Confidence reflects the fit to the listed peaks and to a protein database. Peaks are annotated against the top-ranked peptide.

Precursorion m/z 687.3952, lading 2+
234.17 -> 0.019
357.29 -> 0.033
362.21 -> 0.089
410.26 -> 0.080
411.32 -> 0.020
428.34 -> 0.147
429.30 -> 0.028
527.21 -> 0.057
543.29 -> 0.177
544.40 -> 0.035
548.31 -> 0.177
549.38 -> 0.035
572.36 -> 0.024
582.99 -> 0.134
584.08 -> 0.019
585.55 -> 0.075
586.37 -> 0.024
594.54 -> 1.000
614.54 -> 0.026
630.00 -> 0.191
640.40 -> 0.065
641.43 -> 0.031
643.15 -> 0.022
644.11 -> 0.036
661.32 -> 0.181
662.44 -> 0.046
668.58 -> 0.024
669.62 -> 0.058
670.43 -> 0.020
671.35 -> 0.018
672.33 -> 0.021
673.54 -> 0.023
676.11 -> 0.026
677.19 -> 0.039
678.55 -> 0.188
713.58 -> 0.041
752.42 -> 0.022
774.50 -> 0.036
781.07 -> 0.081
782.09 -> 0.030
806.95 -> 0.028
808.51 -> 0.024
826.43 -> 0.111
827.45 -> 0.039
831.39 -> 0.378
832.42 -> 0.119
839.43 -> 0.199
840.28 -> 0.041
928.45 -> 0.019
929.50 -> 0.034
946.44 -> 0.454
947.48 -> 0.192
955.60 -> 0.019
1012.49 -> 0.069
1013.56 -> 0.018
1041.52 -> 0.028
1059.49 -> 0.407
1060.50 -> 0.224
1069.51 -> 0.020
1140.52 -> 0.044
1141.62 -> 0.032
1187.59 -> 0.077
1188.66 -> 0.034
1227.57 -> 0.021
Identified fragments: 234.17 y2+ +SK, 362.21 y4+ +GA, 548.31 y5+ +W, 661.32 y6+ +L, 774.50 y7+ +L, 831.39 y8+ +G, 946.44 y9+ +D, 1059.49 y10+ +L, 1187.59 y11+ +K, 594.54 y11++, 428.34 b4+, 543.29 b5+ +D, 826.43 b8+ +GLL, 1012.49 b9+ +W, 1069.51 b10+ +G, 1140.52 b11+ +A, 1227.57 b12+ +S, 928.45 y9-H2O+, 929.50 y9-NH3+, 410.26 b4-H2O+, 808.51 b8-H2O+, 572.36 a6+, 678.55 parent-H2O++, 429.30 b4+ isotope, 544.40 b5+ isotope, 549.38 y5+ isotope, 662.44 y6+ isotope, 827.45 b8+ isotope, 832.42 y8+ isotope, 947.48 y9+ isotope, 1013.56 b9+ isotope, 1060.50 y10+ isotope, 1141.62 b11+ isotope, 1188.66 y11+ isotope
Proposed peptides:
  SVKLDGLLWGASK (confident)
Mods: none
Elemental formula: C63H104N16O18
Calculated monoisotopic mass: 1372.7715 Da
Explained intensity: 76%
Cleavages seen: 11 of 12
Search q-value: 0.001
Source protein: Translation elongation factor EF1B beta/delta subunit guanine nucleotide exchange domain-containing protein (KIW84_040318, A0A9D4X5T2)
Measured neutral mass: 1372.776 Da
Order not shown by the fragments: S1-V2

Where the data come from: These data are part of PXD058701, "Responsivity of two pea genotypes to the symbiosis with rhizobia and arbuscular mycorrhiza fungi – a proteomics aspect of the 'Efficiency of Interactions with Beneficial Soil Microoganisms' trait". The sample is from Lathyrus oleraceus. The study compares root proteome responses of a highly symbiotically responsive pea genotype (k-8274) and a low-responsive genotype (k-3358) grown in non-sterile soil. Plants were left uninoculated, given mineral nitrogen, inoculated with rhizobia, or co-inoculated with rhizobia and arbuscular mycorrhizal fungi, and roots were harvested after four weeks. This deposit holds only a subset of runs (control and rhizobia plus AMF). Proteolysis: trypsin. Run on LTQ Orbitrap, fragmented with CID. Fragment masses are of low resolution, good to about 0.5 m/z.